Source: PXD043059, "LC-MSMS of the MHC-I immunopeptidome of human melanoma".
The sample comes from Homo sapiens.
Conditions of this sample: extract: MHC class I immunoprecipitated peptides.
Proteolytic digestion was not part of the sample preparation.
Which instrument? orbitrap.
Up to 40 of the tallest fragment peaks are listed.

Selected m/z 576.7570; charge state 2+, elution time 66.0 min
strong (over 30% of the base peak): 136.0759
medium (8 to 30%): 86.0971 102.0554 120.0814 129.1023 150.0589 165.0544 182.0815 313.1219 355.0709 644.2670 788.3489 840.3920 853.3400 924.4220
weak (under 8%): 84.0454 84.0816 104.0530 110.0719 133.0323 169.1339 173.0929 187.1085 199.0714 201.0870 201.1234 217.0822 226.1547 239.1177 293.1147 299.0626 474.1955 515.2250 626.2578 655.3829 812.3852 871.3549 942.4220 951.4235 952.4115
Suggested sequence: HTFEEPVYM
Chance of being right: 0.99
Competing matches: none in contention
Modified residues: none | Formula: C53H73N11O16S | Theoretical neutral mass: 1151.4957 Da | Mass error: +3.2 ppm | Backbone bonds with an ion: 5 of 8 | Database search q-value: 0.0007 | Taxon: Homo sapiens | Precursor neutral mass: 1151.499 Da | Order not shown by the fragments: H1-T2, F3-E4, P6-V7
Fragment assignments:
136.08  imm Y
644.27  b(5)
313.12  y(2)
150.06  y(1)
840.39  b(7)
120.08  imm F
102.06  imm E
110.07  imm H
239.12  b(2)
104.05  imm M
84.05  imm E-18
626.26  b(5)-18
515.23  b(4)